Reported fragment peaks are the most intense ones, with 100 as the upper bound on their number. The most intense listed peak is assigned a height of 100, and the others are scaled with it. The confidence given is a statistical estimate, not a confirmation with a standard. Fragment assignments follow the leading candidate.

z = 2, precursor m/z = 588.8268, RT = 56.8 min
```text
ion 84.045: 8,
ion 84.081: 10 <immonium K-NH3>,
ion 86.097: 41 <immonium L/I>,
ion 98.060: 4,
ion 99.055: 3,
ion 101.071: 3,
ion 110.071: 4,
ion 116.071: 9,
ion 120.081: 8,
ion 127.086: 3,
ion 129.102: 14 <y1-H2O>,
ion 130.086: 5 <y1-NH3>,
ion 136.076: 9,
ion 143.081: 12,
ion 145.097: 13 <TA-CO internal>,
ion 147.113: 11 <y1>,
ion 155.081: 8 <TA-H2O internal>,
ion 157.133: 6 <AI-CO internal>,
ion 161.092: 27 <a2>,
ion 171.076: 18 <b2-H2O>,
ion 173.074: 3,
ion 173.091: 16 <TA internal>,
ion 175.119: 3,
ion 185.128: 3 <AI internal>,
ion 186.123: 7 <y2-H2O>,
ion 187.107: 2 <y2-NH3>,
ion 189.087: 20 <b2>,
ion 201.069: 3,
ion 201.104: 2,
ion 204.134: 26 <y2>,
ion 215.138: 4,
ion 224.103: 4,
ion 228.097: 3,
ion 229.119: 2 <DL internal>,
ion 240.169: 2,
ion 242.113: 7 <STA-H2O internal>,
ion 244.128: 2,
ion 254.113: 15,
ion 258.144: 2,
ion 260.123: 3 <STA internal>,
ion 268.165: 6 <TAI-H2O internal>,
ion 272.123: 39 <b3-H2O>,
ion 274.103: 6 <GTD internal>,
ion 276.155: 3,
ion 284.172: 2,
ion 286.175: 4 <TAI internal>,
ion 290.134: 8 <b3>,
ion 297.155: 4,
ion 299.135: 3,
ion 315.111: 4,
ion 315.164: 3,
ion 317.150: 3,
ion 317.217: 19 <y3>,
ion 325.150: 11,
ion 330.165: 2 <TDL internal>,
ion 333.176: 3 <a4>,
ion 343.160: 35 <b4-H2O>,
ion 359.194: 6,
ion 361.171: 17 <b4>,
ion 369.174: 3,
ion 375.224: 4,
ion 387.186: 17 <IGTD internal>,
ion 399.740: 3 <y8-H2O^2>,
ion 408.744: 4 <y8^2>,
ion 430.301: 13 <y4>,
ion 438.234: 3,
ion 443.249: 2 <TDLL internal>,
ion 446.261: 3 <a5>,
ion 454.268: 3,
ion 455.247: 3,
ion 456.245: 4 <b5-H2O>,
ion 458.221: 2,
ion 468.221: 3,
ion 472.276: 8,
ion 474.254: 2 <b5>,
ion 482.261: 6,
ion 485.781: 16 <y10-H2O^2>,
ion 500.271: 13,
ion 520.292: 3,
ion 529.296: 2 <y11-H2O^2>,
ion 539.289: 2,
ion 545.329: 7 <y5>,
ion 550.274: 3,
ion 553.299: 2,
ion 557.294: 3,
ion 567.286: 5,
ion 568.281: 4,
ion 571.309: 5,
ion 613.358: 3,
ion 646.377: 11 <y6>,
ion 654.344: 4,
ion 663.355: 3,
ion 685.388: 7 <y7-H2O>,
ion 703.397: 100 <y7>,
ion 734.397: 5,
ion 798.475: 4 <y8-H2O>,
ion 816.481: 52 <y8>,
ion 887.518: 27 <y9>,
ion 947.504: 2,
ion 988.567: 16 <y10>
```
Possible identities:
#1 TSTAIGTDLLGK 0.99
Mass error: -0.6 ppm
Intensity explained: 74%
Backbone bonds with an ion: 10 of 11
Source protein: Beta-galactosidase (PBR_1041, D8DSW0)
Protein positions: 253-264
Precursor neutral mass: 1175.639 Da

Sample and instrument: The sample material stems from Segatella baroniae B14. Recorded for this sample: strain: B14; material: cells; medium: M2-B. Protease for the digest: trypsin. Fragmentation was carried out by HCD, with Q Exactive HF as the instrument.